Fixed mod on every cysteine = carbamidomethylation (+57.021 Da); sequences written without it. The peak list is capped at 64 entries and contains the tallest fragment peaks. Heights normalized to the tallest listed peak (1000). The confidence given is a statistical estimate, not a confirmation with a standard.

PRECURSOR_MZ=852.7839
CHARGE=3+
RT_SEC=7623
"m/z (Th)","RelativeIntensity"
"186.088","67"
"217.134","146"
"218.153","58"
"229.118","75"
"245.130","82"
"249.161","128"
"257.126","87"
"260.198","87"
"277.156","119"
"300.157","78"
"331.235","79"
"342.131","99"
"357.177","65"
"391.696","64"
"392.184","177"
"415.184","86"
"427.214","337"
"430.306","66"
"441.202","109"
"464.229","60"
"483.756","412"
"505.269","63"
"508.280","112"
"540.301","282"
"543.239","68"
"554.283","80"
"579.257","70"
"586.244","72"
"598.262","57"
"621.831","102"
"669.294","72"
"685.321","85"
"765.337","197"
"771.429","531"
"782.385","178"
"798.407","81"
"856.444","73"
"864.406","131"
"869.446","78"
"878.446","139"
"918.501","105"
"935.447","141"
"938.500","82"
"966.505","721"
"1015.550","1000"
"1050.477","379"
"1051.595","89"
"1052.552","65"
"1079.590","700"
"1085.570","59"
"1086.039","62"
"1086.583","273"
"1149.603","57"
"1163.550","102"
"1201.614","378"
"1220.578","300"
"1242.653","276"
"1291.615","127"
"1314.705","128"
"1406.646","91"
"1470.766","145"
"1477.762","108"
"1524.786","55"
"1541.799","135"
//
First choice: DRPGGDAIALLYLDAPFPEDVLAK (0.99)
PTMs: none
Share of listed intensity explained: 74%
Cleavages seen: 15 of 23
Order not fixed by the main ion series: D1-D6, P18-D20, A23-K24
Assignments: 217.13 [internal PF-CO] | 218.15 [y2] | 229.12 [internal LD] | 245.13 [internal PF] | 249.16 [internal LY-CO] | 277.16 [internal LY] | 300.16 [internal DAI] | 331.24 [y3] | 342.13 [internal PED] | 357.18 [internal GDAI] | 391.70 [b8++] | 392.18 [internal YLD] | 427.21 [b9++] | 430.31 [y4] | 441.20 [internal PEDV] | 483.76 [b10++] | 505.27 [internal LYLD] | 508.28 [y9++] | 540.30 [b11++] | 554.28 [internal PEDVL] | 598.26 [b6] | 621.83 [b12++] | 669.29 [b7] | 685.32 [internal PFPEDV] | 771.43 [y7] | 782.39 [b8] | 918.50 [y8] | 966.51 [b10] | 1015.55 [y9] | 1051.60 [a11] | 1079.59 [b11] | 1085.57 [y21-H2O++] | 1086.58 [y10] | 1201.61 [y11] | 1242.65 [b12] | 1314.71 [y12] | 1470.77 [b14] | 1477.76 [y13] | 1524.79 [b15-NH3] | 1541.80 [b15]

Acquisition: Proteolysis was carried out with trypsin. Mass spectrometer used: Q Exactive.